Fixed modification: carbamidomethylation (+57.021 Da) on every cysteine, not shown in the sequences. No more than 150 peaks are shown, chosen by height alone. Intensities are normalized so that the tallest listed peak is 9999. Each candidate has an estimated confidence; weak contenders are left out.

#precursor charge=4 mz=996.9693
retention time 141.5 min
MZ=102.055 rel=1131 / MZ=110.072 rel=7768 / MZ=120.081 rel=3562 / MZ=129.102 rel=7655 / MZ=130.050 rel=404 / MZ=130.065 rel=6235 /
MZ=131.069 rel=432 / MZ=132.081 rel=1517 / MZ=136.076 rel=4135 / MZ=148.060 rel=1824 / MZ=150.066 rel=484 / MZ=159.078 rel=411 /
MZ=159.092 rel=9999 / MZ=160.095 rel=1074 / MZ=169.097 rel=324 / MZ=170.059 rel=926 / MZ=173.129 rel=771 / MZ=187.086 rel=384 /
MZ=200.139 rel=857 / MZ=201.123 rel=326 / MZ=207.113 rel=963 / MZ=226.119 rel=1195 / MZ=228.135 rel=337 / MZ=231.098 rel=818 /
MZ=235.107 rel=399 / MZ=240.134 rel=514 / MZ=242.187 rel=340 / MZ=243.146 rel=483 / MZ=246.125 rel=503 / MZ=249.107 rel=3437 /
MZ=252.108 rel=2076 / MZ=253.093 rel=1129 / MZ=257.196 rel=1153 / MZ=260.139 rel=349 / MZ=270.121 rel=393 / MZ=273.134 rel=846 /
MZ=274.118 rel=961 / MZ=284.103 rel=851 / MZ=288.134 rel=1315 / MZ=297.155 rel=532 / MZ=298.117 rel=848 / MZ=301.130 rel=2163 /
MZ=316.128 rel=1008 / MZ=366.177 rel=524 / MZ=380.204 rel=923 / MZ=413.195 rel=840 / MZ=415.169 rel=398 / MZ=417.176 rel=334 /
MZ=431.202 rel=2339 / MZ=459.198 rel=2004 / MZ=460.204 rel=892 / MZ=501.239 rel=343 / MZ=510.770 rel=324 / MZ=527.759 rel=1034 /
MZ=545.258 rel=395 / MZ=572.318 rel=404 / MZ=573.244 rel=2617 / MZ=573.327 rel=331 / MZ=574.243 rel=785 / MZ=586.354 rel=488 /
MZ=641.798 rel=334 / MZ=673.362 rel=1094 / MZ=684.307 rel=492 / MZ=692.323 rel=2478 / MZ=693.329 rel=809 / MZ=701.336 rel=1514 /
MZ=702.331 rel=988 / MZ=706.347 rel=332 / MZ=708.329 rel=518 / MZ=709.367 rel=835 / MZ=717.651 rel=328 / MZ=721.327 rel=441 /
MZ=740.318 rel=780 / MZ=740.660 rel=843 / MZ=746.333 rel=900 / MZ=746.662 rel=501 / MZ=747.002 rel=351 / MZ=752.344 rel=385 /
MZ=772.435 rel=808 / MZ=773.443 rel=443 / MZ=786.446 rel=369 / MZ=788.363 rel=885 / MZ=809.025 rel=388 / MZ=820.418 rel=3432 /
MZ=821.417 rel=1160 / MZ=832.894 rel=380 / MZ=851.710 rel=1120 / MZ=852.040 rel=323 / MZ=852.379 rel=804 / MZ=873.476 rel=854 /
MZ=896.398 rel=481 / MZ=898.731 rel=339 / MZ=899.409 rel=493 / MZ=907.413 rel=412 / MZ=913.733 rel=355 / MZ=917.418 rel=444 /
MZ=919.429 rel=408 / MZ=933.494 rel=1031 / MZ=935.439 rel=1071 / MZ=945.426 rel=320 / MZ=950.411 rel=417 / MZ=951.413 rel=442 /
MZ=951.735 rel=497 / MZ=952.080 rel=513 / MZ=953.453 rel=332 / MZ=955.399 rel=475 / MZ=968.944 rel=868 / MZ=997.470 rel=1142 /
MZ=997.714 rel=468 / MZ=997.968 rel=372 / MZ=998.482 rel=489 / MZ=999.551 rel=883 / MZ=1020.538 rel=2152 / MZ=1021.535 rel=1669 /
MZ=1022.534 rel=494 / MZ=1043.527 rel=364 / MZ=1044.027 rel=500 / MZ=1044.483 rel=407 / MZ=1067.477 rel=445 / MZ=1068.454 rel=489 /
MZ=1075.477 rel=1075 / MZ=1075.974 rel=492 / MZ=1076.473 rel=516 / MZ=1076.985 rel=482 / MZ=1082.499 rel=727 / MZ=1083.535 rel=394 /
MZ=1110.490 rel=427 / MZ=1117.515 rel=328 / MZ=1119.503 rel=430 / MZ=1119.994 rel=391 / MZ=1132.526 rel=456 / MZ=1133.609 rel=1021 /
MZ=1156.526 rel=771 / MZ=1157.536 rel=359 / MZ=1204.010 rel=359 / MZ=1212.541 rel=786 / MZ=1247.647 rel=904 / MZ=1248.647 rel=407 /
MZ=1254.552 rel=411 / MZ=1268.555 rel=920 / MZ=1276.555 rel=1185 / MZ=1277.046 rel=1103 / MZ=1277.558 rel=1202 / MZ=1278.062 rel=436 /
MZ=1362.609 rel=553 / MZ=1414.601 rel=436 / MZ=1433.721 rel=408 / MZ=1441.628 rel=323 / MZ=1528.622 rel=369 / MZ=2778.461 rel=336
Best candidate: GTYHNKSFFTDDDKQDHLSWEWNLSIKKEWTE, probability 99%
Modifications: none | Precursor error: +2.3 ppm | Protein match: Rho GDP-dissociation inhibitor 2 (ARHGDIB, P52566) | Protein positions: 170-201 | Taxon: Homo sapiens | Observed mass: 3983.848 Da
Annotation:
  148.060 y1
  249.107 y2
  692.323 y5
  820.418 y6
  933.494 y7
  1020.538 y8
  510.770 y8^2+
  1133.609 y9
  1247.647 y10
  1433.721 y11
  1043.527 y16^2+
  159.078 b2
  459.198 b4
  573.244 b5
  701.336 b6
  788.363 b7
  935.439 b8
  1082.499 b9
  1528.622 b13
  950.411 b16^2+
  1075.477 b18^2+
  746.333 b19^3+
  1276.555 b21^2+
  951.413 b23^3+
  130.050 y1-18
  231.098 y2-18
  417.176 y3-18
  684.307 b6-17
  917.418 b8-18
  1110.490 b19-17^2+
  431.202 a4
  173.129 internal-LS-28
  200.139 internal-NL-28
  201.123 internal-LS
  207.113 internal-SF-28
  228.135 internal-NL
  235.107 internal-SF
  242.187 internal-IK
  243.146 internal-NK
  246.125 internal-SW-28
  252.108 internal-HN
  253.093 internal-DH
  257.196 internal-KK
  260.139 internal-WT-28
  270.121 internal-WT-18
  273.134 internal-YH-28
  274.118 internal-SW
  288.134 internal-WT
  298.117 internal-WE-18
  301.130 internal-YH
  316.128 internal-WE
  366.177 internal-DHL
  380.204 internal-HNK
  415.169 internal-YHN
  572.318 internal-KKEW
  102.055 imm. E
  110.072 imm. H
  120.081 imm. F
  136.076 imm. Y
  159.092 imm. W
  160.095 imm. W isotope
  460.204 b4 isotope
  574.243 b5 isotope
  693.329 y5 isotope
  746.662 b19^3+ isotope
  747.002 b19^3+ 2nd isotope
  821.417 y6 isotope
  1021.535 y8 isotope
  1022.534 y8 2nd isotope
  1044.027 y16^2+ isotope
  1075.974 b18^2+ isotope
  1076.473 b18^2+ 2nd isotope
  1248.647 y10 isotope

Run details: Sampled organism(s): Homo sapiens. The sample: material: peripheral blood mononuclear cells; treatment: untreated control; extract: cytoplasmic proteins; method: LC-MS/MS, Q Exactive. Precursor fragmentation: HCD.